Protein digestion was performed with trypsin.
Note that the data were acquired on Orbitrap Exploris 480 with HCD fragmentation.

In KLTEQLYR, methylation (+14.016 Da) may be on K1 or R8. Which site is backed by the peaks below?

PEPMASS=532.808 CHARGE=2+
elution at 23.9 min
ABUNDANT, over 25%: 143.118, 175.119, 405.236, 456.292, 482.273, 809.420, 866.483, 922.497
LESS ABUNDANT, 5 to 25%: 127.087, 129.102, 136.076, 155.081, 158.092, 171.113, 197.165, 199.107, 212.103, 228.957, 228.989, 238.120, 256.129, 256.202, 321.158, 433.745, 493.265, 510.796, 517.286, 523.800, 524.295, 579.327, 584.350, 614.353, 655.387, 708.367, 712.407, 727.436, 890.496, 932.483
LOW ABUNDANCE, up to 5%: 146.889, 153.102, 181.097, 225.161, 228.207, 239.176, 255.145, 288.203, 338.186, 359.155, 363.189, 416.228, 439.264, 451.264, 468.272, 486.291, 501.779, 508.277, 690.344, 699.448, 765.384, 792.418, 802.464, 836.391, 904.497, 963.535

y1 at 175.119, y6 at 809.420 and y7 at 922.497 can be explained by K1 but not by R8. The modified site is K1, giving K(me)LTEQLYR.

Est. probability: 90%
Fragment ions:
- y6, 809.420
- y7, 922.497
- y1, 175.119
- precursor-H2O²⁺, 523.800
- precursor-NH3²⁺, 524.295
- b6, 727.436
- y5, 708.367
- y4, 579.327
- imm(Y), 136.076
- y2-NH3, 321.158
- b5, 614.353
- b7, 890.496
- b2, 256.202
- y1-NH3, 158.092
- b4, 486.291
- a2, 228.207
- internal-TEQ, 359.155
- y7-H2O, 904.497
- y2, 338.186
- y3, 451.264
- b2-NH3, 239.176